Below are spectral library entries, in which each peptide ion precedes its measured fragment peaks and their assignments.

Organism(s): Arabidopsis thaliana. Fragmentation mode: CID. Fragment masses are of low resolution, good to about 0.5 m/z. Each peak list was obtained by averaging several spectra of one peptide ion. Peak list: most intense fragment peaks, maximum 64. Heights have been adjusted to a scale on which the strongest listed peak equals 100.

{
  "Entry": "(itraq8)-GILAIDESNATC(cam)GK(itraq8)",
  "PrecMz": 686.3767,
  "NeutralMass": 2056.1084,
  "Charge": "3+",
  "mass": [385.31, 418.35, 451.32, 475.33, 508.42, 509.50, 564.44, 565.45, 588.52, 635.94, 645.08, 646.08, 658.62, 659.52, 660.38, 664.41, 665.79, 668.47, 669.50, 674.90, 676.24, 677.26, 678.25, 720.89, 753.14, 758.23, 759.03, 766.33, 767.27, 769.40, 770.42, 771.55, 772.58, 773.50, 778.59, 806.61, 810.59, 812.59, 840.50, 868.68, 876.84, 877.81, 878.70, 887.62, 907.55, 908.79, 910.51, 911.73, 918.03, 919.19, 920.30, 921.24, 956.56, 957.51, 1016.69, 1047.63, 1065.56, 1066.59, 1067.65, 1069.75, 1070.61, 1103.68, 1150.65, 1288.68],
  "intensity": [12, 9, 17, 9, 32, 8, 38, 13, 11, 8, 100, 13, 9, 13, 7, 5, 5, 31, 10, 92, 13, 11, 6, 6, 5, 7, 6, 7, 7, 26, 8, 5, 25, 12, 7, 11, 14, 5, 5, 6, 34, 35, 6, 8, 7, 8, 7, 11, 11, 19, 30, 9, 12, 19, 7, 8, 11, 5, 9, 15, 11, 6, 5, 8],
  "ann": ["y4++", "", "y1", "b2", "y2", "y2 13C", "", "", "b3", "b10-H2O++", "b10++", "", "", "b4", "b4 13C", "", "", "y3", "y3 13C", "", "", "", "", "", "", "", "", "", "", "y4", "y4 13C", "", "b5", "b5 13C", "", "", "", "", "y5", "", "", "", "", "b6", "", "", "", "", "", "", "", "", "", "", "b7", "", "", "", "", "", "", "b8", "", "b10"]
}
Assignment confidence: confident, 99%

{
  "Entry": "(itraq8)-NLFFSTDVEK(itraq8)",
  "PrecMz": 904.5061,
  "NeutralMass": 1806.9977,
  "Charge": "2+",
  "mass": [679.53, 794.53, 827.59, 893.46, 982.60, 1068.60, 1129.58, 1130.64, 1197.70, 1198.75, 1199.74, 1229.73, 1276.73, 1277.74, 1296.89, 1485.89, 1500.91, 1503.12, 1504.87, 1586.85, 1646.04, 1662.05, 1663.03],
  "intensity": [89, 10, 9, 15, 22, 21, 97, 39, 100, 55, 18, 8, 28, 15, 15, 8, 18, 23, 51, 14, 6, 10, 10],
  "ann": ["y3", "y4", "", "", "y6", "", "y7", "y7 13C", "", "", "", "", "y8", "y8 13C", "", "", "", "", "", "", "", "", ""]
}
Assignment confidence: confident, 99%

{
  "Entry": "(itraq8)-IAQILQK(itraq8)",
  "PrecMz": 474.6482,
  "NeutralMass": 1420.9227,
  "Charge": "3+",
  "mass": [201.14, 242.01, 288.18, 365.67, 394.94, 403.32, 404.11, 422.19, 425.85, 451.38, 458.27, 486.15, 489.41, 562.40, 564.43, 576.51, 601.62, 602.41, 692.54, 730.53, 731.54, 844.60],
  "intensity": [2, 3, 4, 60, 2, 7, 4, 100, 2, 51, 1, 4, 6, 27, 2, 4, 9, 11, 12, 63, 12, 3],
  "ann": ["", "", "", "b4++", "", "y4++", "", "b5++", "", "y1", "", "", "b2", "y2-NH3", "", "", "", "", "y3", "b4", "b4 13C", ""]
}
Assignment confidence: confident, 99%